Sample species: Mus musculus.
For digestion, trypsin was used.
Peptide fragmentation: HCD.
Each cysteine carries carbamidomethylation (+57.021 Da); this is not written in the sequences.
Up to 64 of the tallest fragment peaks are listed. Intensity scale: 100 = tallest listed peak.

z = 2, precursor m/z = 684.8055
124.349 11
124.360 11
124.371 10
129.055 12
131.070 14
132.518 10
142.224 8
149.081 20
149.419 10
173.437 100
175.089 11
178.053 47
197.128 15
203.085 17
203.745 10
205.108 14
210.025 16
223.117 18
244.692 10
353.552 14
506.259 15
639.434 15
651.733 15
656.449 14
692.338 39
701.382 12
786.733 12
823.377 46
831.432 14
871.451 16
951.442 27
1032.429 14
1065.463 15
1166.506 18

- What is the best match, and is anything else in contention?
  MATNQMWETTR [very high, 99%]

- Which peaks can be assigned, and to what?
  a2 at 175.089, b2 at 203.085, y4 at 506.259, y5 at 692.338, y6 at 823.377, y7 at 951.442

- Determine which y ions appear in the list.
  y4, y5, y6 and y7.

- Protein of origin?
  Cilia- and flagella-associated protein 157 (Cfap157, Q0VFX2), residues 217 to 227.